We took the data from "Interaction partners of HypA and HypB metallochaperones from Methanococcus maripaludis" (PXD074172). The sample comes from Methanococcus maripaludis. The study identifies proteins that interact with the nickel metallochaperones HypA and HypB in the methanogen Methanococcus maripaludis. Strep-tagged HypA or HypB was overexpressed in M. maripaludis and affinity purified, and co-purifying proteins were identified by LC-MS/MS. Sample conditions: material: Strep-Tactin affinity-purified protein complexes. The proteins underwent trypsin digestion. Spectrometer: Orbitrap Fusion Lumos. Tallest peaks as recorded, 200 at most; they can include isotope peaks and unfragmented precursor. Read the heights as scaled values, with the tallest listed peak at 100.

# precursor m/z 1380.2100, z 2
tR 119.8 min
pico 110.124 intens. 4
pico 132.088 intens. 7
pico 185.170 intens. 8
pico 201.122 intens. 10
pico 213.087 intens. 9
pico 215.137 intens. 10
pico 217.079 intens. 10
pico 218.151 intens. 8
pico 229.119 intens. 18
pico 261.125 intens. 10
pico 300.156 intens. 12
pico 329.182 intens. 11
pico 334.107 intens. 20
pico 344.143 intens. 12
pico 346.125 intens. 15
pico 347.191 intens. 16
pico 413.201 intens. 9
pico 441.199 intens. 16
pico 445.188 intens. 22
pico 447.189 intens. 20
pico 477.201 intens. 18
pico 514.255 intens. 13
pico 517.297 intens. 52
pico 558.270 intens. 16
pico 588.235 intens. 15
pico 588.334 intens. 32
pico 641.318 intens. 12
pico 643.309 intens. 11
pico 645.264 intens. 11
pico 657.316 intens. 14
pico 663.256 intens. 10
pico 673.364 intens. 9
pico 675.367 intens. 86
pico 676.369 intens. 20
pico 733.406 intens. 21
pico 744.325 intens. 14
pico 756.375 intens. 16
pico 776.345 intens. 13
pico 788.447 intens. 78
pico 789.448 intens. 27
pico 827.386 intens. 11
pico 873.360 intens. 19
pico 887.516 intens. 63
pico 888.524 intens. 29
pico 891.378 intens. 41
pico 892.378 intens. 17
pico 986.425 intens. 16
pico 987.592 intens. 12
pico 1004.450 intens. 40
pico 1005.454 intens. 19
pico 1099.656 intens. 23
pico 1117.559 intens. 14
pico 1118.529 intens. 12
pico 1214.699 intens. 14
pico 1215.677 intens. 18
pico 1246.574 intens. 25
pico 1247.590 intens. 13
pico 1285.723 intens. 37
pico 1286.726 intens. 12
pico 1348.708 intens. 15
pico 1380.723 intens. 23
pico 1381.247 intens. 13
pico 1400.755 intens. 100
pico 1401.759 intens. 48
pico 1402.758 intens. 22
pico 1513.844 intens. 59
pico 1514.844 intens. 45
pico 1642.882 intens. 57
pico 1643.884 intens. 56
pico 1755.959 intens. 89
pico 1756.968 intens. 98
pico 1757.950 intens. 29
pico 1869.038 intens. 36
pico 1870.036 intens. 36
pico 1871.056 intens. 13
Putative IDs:
1. VEDTLM[Oxidation]GEILEIDADLVVLSAGLEAK, confident, 99%
Modifications: oxidation on M6 | Calculated monoisotopic mass: 2758.4198 Da | Precursor error: -5.2 ppm | Share of listed intensity explained: 81% | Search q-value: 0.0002 | Protein: H(2)/formate:CoB-CoM heterodisulfide,ferredoxin reductase subunit A (hdrA, Q6LWL2) | Location: 473-498 | Species: Methanococcus maripaludis | Neutral mass: 2758.405 Da
Labelled peaks: 201.12 a2+; 215.14 int. TL; 217.08 int. DT; 218.15 y2+; 229.12 b2+; 261.13 int. LM[Oxidation]; 300.16 int. GEI; 329.18 y3-H2O+; 334.11 int. M[Oxidation]GE; 344.14 b3+; 346.13 int. EDT; 347.19 y3+; 445.19 b4+; 447.19 int. LM[Oxidation]GE; 477.20 int. DTLM[Oxidation]; 517.30 y5+; 558.27 b5+; 588.33 y6+; 675.37 y7+; 676.37 y7+ 13C; 744.33 b7-H2O+; 788.45 y8+; 789.45 y8+ 13C; 873.36 b8-H2O+; 887.52 y9+; 888.52 y9+ 13C; 891.38 b8+; 892.38 b8+ 13C; 1004.45 b9+; 1005.45 b9+ 13C; 1099.66 y11+; 1117.56 b10+; 1214.70 y12+; 1246.57 b11+; 1285.72 y13+; 1286.73 y13+ 13C; 1400.76 y14+; 1401.76 y14+ 13C; 1402.76 y14+ 13C2; 1513.84 y15+; 1514.84 y15+ 13C; 1642.88 y16+; 1643.88 y16+ 13C; 1755.96 y17+; 1756.97 y17+ 13C; 1869.04 y18+; 1870.04 y18+ 13C; 1871.06 y18+ 13C2